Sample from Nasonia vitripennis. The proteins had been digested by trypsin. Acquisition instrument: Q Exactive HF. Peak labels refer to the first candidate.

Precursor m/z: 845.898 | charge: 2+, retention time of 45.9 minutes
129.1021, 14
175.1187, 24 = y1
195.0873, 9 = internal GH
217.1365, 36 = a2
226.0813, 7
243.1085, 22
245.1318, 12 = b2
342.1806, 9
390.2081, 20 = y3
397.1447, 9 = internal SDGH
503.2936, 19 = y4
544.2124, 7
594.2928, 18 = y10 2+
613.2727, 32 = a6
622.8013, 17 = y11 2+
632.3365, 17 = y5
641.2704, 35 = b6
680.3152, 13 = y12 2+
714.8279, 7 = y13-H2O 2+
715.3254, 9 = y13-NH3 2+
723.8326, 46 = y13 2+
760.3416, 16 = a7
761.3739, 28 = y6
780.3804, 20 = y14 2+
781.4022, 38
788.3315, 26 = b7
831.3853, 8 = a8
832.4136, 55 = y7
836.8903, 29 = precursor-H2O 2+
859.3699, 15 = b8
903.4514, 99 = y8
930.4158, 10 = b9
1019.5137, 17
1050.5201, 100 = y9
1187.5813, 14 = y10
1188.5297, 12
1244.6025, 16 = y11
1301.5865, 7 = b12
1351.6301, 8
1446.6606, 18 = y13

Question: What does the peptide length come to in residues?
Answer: Number of residues: 15.

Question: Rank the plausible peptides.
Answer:
1) MLSDGHFAAEEISQR (confidence 99%)

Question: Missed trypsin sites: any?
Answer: The peptide contains none.

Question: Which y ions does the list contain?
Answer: y1, y3, y4, y5, y6, y7, y8, y9, y10, y11, y12, y13 and y14.